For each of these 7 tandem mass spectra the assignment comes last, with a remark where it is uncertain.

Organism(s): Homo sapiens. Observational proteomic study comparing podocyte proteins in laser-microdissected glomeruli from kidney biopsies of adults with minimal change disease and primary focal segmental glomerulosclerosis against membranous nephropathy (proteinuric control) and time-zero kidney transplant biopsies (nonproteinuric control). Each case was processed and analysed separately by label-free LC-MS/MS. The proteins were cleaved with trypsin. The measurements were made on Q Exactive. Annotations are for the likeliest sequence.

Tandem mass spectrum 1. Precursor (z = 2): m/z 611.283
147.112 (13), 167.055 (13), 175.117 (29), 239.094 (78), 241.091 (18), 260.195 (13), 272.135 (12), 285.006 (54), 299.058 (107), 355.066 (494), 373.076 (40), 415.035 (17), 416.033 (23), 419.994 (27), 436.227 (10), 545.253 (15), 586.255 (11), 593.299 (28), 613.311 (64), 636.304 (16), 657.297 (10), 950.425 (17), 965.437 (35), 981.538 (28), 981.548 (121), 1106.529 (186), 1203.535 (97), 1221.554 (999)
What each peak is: y1 175.117 | y3 436.227 | y5 636.304 | y8 950.425 | y9 1106.529 | b2 272.135 | b5 586.255 | b6 657.297 | y9-NH3++ 545.253 | precursor 1221.554
ID: DRQGEAEFNR
Posterior probability: 90%

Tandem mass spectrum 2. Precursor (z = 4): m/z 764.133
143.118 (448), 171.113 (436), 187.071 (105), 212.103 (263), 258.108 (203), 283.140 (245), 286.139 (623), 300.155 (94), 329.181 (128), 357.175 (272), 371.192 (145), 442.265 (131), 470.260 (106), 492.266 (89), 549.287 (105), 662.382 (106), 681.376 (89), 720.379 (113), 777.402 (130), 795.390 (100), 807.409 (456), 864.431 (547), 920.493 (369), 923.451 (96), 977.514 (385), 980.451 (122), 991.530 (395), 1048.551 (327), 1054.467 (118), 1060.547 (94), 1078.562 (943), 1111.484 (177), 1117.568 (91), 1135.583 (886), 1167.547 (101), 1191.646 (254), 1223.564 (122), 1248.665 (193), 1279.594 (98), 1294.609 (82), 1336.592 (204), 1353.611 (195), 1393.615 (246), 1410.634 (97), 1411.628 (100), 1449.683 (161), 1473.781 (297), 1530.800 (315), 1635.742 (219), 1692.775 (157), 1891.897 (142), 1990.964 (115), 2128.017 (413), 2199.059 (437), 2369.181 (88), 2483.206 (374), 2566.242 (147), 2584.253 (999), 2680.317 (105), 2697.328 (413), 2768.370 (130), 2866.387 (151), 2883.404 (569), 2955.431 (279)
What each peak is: y4 549.287 | y6 777.402 | y7 864.431 | y8 977.514 | y9 1048.551 | y10 1135.583 | y11 1248.665 | y14 1530.800 | y17 1891.897 | y18 1990.964 | y19 2128.017 | y20 2199.059 | y22 2369.181 | y23 2483.206 | y24 2584.253 | y25 2697.328 | y26 2768.370 | y27 2883.404 | b2 171.113 | b3 286.139 | b4 357.175 | b5 470.260 | y10-H2O 1117.568 | y24-H2O 2566.242 | y25-NH3 2680.317 | y27-NH3 2866.387 | a2 143.118 | a4 329.181 | a5 442.265 | internal AD 187.071 | internal PN 212.103 | internal ADA 258.108 | internal PNA 283.140 | internal DAL 300.155 | internal ADAL 371.192
ID: VADALTNAVAHVDDMPNALSALSDLHAH(cam)K
Posterior probability: 30%
Not ruled out: VADALTNAVAHVDDMPNALSALSDLH(cam)AHK (confidence 30%); VADALTNAVAH(cam)VDDMPNALSALSDLHAHK (confidence 5%)
Same sequence; the site is what is uncertain.

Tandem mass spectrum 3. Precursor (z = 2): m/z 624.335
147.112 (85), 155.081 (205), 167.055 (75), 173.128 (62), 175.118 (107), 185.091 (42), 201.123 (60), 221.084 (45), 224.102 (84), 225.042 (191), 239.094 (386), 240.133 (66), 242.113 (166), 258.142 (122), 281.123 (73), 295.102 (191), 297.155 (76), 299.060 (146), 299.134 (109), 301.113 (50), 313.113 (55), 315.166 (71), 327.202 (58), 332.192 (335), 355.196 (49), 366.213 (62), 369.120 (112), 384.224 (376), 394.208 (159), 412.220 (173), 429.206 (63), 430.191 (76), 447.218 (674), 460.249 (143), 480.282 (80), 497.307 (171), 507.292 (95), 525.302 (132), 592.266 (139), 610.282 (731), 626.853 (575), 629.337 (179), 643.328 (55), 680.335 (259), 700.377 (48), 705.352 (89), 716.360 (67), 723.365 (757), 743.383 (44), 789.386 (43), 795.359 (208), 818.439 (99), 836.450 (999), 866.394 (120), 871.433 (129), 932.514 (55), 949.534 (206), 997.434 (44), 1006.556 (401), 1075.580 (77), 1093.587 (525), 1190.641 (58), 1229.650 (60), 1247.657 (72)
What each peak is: y1 147.112 | y3 332.192 | y4 447.218 | y5 610.282 | y6 723.365 | y7 836.450 | y8 949.534 | y9 1006.556 | y10 1093.587 | y11 1190.641 | b2 155.081 | b3 242.113 | b4 299.134 | b5 412.220 | b6 525.302 | y2-NH3 258.142 | y3-NH3 315.166 | y4-H2O 429.206 | y4-NH3 430.191 | y8-NH3 932.514 | y10-H2O 1075.580 | b3-H2O 224.102 | b4-H2O 281.123 | b5-H2O 394.208 | b6-H2O 507.292 | a5 384.224 | a6 497.307 | precursor 1247.657 | internal PS 185.091 | internal N(deam)GQ 301.113 | internal PSGL 355.196
ID: GPSGLLLYN(deam)GQK
Posterior probability: 99%

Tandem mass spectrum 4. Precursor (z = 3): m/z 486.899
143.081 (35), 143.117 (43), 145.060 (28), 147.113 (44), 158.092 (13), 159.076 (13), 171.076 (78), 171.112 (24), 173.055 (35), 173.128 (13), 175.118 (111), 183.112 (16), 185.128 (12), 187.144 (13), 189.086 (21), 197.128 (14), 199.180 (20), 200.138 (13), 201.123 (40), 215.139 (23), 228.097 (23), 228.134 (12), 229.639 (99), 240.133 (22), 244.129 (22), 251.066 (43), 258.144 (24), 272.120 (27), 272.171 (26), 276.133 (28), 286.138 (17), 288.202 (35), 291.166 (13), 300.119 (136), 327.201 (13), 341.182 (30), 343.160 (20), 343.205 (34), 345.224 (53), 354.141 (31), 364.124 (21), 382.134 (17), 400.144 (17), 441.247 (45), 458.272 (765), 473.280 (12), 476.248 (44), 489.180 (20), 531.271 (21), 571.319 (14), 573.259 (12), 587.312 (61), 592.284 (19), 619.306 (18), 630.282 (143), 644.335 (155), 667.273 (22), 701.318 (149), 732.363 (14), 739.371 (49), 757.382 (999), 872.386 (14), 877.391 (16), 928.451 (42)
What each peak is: y1 175.118 | y2 288.202 | y3 345.224 | y4 458.272 | y4++ 229.639 | y5 587.312 | y6 644.335 | y7 757.382 | y9 928.451 | b2 173.055 | b3 286.138 | b4 343.160 | y1-NH3 158.092 | y4-NH3 441.247 | y7-H2O 739.371 | a2 145.060 | a3 258.144 | internal P(ox)G-CO 143.081 | internal LG-CO 143.117 | internal TG 159.076 | internal P(ox)G 171.076 | internal LG 171.112 | internal ST 189.086 | internal NP(ox) 228.097 | internal P(ox)GE 300.119
ID: GDLGSTGNP(ox)GEP(ox)GLR
Posterior probability: 90%

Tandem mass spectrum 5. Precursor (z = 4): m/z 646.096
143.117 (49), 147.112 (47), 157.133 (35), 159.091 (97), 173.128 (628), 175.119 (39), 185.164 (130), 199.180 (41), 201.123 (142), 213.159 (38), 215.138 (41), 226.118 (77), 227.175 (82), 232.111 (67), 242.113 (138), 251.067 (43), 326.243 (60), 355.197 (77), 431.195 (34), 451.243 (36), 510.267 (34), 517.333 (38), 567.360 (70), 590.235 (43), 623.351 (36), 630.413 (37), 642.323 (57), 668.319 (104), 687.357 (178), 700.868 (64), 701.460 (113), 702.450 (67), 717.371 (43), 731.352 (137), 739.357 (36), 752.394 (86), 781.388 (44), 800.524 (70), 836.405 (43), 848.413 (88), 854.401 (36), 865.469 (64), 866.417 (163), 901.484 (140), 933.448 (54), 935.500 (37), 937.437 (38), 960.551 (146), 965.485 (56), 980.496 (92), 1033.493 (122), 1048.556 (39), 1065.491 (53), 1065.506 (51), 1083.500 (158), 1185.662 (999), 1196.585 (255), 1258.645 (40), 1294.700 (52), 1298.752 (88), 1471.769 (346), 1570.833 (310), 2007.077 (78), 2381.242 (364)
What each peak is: y1 147.112 | y4 517.333 | y5 630.413 | y6 701.460 | y7 800.524 | y8 960.551 | y10 1185.662 | y11 1298.752 | y17 2007.077 | y20 2381.242 | b2 201.123 | a2 173.128 | internal IT 215.138 | internal PQ 226.118 | imm W 159.091
ID: SITC(cam)IHGVWTQLPQC(cam)VAIDK(me)LK
Posterior probability: 65%
Not ruled out: SITC(cam)IHGVWTQLPQC(cam)VAID(me)KLK (confidence 15%); SITC(cam)IHGVWTQLPQC(cam)VAIDKLK(me) (confidence 5%)
Same sequence; the site is what is uncertain.

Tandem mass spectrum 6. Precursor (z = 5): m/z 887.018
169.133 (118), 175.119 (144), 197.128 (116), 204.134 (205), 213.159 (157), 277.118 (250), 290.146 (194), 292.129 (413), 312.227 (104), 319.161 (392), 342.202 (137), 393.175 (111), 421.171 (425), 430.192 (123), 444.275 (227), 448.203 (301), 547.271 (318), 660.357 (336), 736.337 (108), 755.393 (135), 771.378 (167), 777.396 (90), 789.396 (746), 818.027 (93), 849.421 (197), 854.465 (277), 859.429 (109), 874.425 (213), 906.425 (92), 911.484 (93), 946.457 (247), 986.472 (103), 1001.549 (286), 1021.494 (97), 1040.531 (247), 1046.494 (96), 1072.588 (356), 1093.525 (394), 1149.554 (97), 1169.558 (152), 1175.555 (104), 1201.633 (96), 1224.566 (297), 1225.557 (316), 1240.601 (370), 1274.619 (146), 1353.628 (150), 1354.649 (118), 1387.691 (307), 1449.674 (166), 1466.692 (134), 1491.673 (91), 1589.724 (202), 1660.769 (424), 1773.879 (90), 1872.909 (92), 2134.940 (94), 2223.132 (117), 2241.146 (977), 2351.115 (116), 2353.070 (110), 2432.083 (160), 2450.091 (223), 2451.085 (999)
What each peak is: y1 175.119 | y2 290.146 | y14++ 906.425 | y16 2134.940 | y18 2353.070 | y19 2450.091 | y19++ 1225.557 | y23++ 1449.674 | b7 736.337 | b8 849.421 | b12 1224.566 | y19-H2O 2432.083 | b11-H2O 1046.494
ID: AHNQDLGLAGSC(cam)LPVFSTLPFAYC(cam)NIHQVC(cam)HYAQRN(deam)DR
Posterior probability: 70%
Not ruled out: AHNQDLGLAGSC(cam)LPVFSTLPFAYC(cam)N(deam)IHQVC(cam)HYAQRNDR (confidence 15%)
Same sequence; the site is what is uncertain.

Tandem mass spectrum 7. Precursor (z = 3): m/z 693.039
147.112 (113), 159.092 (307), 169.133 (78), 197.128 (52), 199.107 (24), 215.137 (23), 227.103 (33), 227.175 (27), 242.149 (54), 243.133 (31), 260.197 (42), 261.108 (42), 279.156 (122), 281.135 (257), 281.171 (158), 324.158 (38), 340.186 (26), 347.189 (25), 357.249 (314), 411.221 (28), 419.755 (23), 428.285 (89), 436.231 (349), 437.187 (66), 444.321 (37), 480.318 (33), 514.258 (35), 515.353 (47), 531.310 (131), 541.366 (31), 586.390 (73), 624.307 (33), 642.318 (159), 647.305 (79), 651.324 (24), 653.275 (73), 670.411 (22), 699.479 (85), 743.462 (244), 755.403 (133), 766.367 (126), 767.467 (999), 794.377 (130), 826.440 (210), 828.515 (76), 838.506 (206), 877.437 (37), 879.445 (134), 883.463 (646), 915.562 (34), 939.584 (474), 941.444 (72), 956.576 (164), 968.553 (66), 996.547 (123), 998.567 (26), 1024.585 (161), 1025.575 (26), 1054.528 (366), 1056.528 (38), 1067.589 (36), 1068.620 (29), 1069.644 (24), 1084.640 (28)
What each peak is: nothing assigned
ID: no confident match